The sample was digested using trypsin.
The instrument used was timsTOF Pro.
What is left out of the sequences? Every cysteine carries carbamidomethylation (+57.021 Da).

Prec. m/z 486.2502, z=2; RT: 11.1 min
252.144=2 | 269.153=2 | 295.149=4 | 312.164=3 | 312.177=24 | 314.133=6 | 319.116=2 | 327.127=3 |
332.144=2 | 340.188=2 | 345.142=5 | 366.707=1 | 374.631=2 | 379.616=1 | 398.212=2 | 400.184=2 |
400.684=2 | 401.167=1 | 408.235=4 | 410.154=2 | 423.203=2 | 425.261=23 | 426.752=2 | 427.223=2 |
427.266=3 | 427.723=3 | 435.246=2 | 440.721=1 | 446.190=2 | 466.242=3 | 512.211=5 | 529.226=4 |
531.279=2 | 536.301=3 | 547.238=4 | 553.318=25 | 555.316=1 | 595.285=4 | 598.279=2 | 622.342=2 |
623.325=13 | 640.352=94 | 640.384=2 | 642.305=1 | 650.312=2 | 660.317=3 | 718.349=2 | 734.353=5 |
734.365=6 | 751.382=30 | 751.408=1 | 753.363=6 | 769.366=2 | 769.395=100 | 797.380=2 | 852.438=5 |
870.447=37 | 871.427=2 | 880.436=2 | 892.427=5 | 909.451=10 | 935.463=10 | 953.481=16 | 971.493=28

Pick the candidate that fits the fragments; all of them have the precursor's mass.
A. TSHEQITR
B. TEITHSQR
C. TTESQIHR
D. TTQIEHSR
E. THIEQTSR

Chosen: C (TTESQIHR). Per candidate, the matched b and y ions number 2 for A, 2 for B, 10 for C, 3 for D and 2 for E.

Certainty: firm, 99%
Peak assignments: y2 = 312.177, y3 = 425.261, y4 = 553.318, y5 = 640.352, y6 = 769.395, y7 = 870.447, b3 = 332.144, b5 = 547.238, b6 = 660.317, b7 = 797.380, y2-NH3 = 295.149, y3-NH3 = 408.235, y4-NH3 = 536.301, y5-H2O = 622.342, y5-NH3 = 623.325, y5-NH3++ = 312.164, y6-H2O = 751.382, y7-H2O = 852.438, b3-H2O = 314.133, b4-H2O = 401.167, b5-H2O = 529.226, b6-H2O = 642.305, precursor = 971.493, int ESQ-H2O = 327.127, int ESQ = 345.142, int TESQ = 446.190, int SQIH = 466.242